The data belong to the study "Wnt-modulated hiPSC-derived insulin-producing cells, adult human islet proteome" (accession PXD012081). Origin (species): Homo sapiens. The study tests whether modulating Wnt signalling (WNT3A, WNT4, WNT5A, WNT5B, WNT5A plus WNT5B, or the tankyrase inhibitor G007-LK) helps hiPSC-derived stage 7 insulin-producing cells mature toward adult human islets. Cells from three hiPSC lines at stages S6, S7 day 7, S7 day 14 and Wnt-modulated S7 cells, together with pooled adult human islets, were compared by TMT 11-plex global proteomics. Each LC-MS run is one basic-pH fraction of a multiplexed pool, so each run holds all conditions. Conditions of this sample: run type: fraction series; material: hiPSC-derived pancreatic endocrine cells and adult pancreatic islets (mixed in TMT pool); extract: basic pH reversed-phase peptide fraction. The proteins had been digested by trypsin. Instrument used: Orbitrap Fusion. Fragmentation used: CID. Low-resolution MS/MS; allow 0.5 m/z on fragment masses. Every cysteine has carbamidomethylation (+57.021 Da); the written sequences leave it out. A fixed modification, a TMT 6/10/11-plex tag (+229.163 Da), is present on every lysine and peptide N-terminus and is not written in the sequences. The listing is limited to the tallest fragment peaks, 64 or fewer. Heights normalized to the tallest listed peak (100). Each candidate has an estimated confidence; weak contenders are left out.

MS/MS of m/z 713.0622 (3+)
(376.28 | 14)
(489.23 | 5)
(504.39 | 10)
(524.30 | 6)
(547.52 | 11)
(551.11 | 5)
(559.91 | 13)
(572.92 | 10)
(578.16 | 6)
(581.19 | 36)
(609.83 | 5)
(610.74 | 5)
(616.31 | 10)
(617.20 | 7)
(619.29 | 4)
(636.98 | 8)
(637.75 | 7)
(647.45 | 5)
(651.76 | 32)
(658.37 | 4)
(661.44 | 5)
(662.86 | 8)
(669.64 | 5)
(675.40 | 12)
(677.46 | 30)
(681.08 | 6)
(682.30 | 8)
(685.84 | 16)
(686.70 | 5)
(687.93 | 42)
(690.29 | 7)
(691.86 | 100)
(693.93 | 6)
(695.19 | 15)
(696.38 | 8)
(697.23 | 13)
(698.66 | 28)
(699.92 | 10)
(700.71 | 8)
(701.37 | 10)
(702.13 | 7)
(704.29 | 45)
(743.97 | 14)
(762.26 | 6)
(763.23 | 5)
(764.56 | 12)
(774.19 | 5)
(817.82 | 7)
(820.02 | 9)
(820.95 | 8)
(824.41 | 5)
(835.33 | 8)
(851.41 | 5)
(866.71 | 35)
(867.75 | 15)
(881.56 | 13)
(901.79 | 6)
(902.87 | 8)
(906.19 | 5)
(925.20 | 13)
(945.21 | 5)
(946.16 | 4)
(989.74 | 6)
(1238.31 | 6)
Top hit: M(ox)VGQLSEGAIAAIM(ox)QK, probability 0.90
Modified residues: oxidation on M1 and oxidation on M14; Share of listed intensity explained: 17%; Cleavages seen: 10 of 15; From protein: Replication protein A 70 kDa DNA-binding subunit (RPA1, P27694); Taxon: Homo sapiens; Observed mass: 2136.165 Da; Stretches of unproven order: M1-Q4, S6-G8
Marked peaks: 376.28 [y1], 504.39 [y2], 524.30 [b8^2], 559.91 [b9^2], 616.31 [b10^2], 651.76 [b11^2 or y3], 661.44 [b4], 682.30 [y11^2], 743.97 [b13^2], 764.56 [y4], 835.33 [y5]